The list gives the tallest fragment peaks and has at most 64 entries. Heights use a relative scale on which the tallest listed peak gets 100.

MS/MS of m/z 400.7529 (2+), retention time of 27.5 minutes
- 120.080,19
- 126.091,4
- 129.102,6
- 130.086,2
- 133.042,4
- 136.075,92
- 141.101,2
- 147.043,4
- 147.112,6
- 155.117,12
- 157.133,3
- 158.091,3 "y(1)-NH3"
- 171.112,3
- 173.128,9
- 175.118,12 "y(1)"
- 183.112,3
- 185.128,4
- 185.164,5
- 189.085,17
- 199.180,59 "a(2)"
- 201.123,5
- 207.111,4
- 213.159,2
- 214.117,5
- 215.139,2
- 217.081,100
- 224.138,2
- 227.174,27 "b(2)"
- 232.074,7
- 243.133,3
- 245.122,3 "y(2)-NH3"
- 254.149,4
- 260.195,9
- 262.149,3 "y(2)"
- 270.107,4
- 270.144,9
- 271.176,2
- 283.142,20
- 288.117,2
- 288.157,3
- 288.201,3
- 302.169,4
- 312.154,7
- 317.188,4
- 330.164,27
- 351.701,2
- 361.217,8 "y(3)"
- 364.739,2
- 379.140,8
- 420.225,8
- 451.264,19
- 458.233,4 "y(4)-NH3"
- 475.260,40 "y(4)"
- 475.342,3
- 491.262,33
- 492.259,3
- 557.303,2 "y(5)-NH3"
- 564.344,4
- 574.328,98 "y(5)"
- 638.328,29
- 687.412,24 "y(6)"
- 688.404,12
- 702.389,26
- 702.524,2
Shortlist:
- LLVNVSR (prob. 99%)
Modifications: none; Theoretical neutral mass: 799.4916 Da; Intensity explained: 33%; From protein: Protein HGH1 homolog (CELE_Y54H5A.2, Q9BL64); Residues: 116-122; Protein's organism: Caenorhabditis elegans; Residues whose order the peaks leave open: none

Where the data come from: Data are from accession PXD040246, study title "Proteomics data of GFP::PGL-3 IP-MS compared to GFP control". Species sampled: Caenorhabditis elegans. Experimental condition: material: embryos; treatment: heat stress (26 °C); extract: GFP-Trap immunoprecipitation. enzyme=trypsin. Fragmentation was carried out by HCD, with Orbitrap Exploris 480 as the instrument.